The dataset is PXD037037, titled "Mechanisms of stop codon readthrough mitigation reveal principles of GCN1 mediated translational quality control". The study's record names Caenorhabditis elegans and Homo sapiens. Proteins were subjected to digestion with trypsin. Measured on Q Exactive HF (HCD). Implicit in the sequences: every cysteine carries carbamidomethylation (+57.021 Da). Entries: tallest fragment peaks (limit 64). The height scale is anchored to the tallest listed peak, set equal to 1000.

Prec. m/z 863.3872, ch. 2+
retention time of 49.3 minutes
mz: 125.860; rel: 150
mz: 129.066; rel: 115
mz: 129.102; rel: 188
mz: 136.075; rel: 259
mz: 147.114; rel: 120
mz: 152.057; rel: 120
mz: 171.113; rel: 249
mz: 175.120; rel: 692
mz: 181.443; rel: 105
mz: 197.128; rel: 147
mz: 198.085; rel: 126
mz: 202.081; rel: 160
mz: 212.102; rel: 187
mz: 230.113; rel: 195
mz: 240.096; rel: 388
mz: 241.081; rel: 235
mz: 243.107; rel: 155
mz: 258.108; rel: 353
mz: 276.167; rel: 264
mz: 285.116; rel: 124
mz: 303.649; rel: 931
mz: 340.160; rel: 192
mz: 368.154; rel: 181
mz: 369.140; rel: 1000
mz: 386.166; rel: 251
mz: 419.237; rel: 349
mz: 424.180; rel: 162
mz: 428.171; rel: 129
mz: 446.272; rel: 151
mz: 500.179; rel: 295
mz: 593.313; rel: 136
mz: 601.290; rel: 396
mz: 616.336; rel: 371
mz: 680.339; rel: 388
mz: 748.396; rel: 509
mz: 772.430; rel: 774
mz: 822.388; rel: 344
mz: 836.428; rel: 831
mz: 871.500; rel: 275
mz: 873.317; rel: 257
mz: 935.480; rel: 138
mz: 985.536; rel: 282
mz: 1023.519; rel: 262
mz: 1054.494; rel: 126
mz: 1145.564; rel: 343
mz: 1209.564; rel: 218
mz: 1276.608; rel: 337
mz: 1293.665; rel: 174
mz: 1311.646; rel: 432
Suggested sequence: QEQMCNVGVSM[+15.9949]GLTR
Assignment confidence: almost certain
Next best: none
Molecular formula: C67H116N22O25S3 | Calculated mass: 1724.7644 Da | Mass error: -2.6 ppm | Cleavages seen: 9 of 14 | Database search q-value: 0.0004 | Order not shown by the fragments: Q1-E2, C5-V7, G8-V9, G12-L13
Ions assigned: 171.113 is int(GL); 175.120 is y1+; 230.113 is a2+; 240.096 is b2-H2O+; 241.081 is b2-NH3+; 258.108 is b2+; 276.167 is y2+; 368.154 is b3-H2O+; 369.140 is b3-NH3+; 386.166 is b3+; 446.272 is y4+; 500.179 is b4-NH3+; 593.313 is y5+; 616.336 is y6-CH4SO+; 680.339 is y6+; 772.430 is y8-CH4SO+; 836.428 is y8+; 871.500 is y9-CH4SO+; 873.317 is b7-NH3+; 985.536 is y10-CH4SO+; 1145.564 is y11-CH4SO+; 1209.564 is y11+; 1276.608 is y12-CH4SO+